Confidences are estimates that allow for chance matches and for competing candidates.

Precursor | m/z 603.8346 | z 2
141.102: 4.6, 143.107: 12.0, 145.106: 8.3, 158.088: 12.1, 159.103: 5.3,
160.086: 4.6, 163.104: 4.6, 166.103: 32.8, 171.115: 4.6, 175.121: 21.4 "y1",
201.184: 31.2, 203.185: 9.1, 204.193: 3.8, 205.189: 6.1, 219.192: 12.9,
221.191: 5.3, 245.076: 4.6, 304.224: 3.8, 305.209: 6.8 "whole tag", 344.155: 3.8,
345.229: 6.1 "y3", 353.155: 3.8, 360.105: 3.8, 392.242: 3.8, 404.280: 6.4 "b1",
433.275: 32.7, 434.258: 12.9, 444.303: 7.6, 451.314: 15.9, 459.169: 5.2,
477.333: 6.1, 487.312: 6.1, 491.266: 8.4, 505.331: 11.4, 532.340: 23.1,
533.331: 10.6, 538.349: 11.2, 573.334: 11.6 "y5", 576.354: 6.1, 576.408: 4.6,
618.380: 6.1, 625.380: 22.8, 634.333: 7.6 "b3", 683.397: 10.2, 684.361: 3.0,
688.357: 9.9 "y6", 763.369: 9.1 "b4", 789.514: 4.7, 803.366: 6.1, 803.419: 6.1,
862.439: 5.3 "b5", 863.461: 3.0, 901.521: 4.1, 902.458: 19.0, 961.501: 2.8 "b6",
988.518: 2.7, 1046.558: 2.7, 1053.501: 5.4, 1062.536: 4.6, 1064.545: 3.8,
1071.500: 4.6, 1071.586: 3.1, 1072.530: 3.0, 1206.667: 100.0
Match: [iTRAQ8plex]-VDDEVVAR
Probability: 90%
PTMs: an iTRAQ 8-plex tag on the N-terminus
Calculated mass: 1205.6559 Da
Error: -1.0 ppm
Cleavages seen: 7 of 7
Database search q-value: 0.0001
Protein: RasGAP-activating-like protein 1 (RASAL1, O95294)
Organism: Homo sapiens

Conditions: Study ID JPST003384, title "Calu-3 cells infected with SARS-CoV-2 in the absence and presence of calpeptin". Source organism: Homo sapiens. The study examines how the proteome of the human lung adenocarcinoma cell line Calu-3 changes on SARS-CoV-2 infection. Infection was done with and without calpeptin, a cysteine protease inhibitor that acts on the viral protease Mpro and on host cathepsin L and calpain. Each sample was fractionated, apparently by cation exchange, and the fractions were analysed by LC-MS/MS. Recorded for this sample: strain: Calu-3; material: cells. The digestion used trypsin. Spectra from TripleTOF 5600.